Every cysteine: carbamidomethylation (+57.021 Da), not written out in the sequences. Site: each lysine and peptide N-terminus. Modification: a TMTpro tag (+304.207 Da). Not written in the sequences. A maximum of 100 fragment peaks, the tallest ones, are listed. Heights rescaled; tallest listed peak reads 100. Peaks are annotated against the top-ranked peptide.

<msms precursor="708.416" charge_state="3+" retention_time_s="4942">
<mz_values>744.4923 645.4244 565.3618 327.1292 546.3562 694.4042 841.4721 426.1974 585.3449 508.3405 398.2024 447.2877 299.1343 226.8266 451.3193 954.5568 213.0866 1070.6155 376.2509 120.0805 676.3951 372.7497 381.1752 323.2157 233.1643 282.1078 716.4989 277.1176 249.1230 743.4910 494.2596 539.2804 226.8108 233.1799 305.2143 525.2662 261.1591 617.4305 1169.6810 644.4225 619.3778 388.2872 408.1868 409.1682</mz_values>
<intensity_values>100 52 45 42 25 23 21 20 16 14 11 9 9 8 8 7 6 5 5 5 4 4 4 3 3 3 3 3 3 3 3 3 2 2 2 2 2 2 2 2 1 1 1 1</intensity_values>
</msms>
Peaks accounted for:
ion	m/z
immonium F	120.0805
int(PD)	213.0866
int(LF-CO)	233.1643
int(FE-CO)	249.1230
int(LF)	261.1591
int(FE)	277.1176
tag ion	305.2143
int(PDN)	327.1292
b1	376.2509
int(VPDN)	426.1974
b2	447.2877
y1	451.3193
y2	508.3405
int(PDNVL)	539.2804
b3	546.3562
y3	565.3618
a4	617.4305
b4	645.4244
y4-H2O	676.3951
y4	694.4042
a5	716.4989
b5	744.4923
y5	841.4721
y6	954.5568
b8	1070.6155
b9	1169.6810
Putative peptide: AAVVVPDNVLFEGGK
Match probability: 99%
Calculated monoisotopic mass: 2122.2283 Da; Share of listed intensity explained: 84%; Neutral mass: 2122.226 Da; Order not shown by the fragments: P6-N8

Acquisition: Digest: trypsin. Acquisition was done on Orbitrap Fusion Lumos.